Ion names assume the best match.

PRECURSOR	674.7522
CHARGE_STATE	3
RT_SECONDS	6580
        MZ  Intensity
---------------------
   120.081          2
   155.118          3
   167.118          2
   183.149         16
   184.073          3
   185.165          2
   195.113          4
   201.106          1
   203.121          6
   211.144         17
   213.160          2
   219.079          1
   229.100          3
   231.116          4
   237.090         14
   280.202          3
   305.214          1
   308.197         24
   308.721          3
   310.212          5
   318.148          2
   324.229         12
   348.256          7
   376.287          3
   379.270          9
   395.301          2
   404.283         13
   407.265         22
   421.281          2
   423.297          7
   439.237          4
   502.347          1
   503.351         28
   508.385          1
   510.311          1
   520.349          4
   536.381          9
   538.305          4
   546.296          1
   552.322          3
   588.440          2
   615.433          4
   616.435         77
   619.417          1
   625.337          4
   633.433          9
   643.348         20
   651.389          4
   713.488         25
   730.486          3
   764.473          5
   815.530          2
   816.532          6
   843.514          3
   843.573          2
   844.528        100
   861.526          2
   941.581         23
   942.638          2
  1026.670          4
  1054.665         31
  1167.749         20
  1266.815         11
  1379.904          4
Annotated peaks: y2 = 237.090 | y5 = 546.296 | y6 = 643.348 | b1 = 404.283 | b2 = 503.351 | b3 = 616.435 | b4 = 713.488 | b5 = 844.528 | b6 = 941.581 | b7 = 1054.665 | b8 = 1167.749 | b9 = 1266.815 | b10 = 1379.904 | y2-H2O = 219.079 | y3-H2O = 318.148 | y6-H2O = 625.337 | a1 = 376.287 | a3 = 588.440 | a5 = 816.532 | a7 = 1026.670 | internal PP-CO = 167.118 | internal LP-CO = 183.149 | internal VL-CO = 185.165 | internal PP = 195.113 | internal PM-CO = 201.106 | internal VM-CO = 203.121 | internal LP = 211.144 | internal VL = 213.160 | internal PM = 229.100 | internal VM = 231.116 | internal LPP = 308.197 | internal VLP = 310.212 | internal PIL = 324.229 | internal VLPP = 407.265 | internal LPPI = 421.281 | internal PILV = 423.297 | internal LPMP = 439.237 | internal PILVL = 536.381 | internal PPIVM = 538.305 | internal PMPIL = 552.322 | internal PILVLP = 633.433 | internal PMPILV = 651.389 | cleaved tag = 305.214
Interpretation: (tmtpro)-VVLPMPILVLPPIVMS
Match probability: 0.99
Modified residues: a TMTpro tag on the N-terminus
Molecular formula: C91[13C]7H169N17[15N]2O21S2
Precursor error: -0.5 ppm
Intensity explained: 90%
Bond coverage: 12 of 15
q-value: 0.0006
Source protein: Sideroflexin-5 (Sfxn5, Q8CFD0)
Location: 259-274
Protein's organism: Rattus norvegicus
Observed mass: 2021.235 Da
Peptide ends: one end was not made by the enzyme
Order not shown by the fragments: P12-V14, M15-S16

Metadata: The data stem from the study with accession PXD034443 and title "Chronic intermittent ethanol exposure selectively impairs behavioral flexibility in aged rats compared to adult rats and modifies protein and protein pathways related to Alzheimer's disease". Sample: Rattus norvegicus. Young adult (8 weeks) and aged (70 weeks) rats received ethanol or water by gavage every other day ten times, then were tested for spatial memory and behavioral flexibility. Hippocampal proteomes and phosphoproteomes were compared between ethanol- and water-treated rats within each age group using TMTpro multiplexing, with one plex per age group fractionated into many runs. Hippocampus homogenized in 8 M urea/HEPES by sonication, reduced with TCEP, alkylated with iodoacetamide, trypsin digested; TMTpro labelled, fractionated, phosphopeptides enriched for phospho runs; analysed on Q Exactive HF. Recorded for this sample: material: hippocampus; time: aged (70 weeks old at start); tmt mix: ethanol gavage and water gavage rats; fraction: 11. Protein digestion was performed with trypsin. Acquisition was done on Q Exactive HF.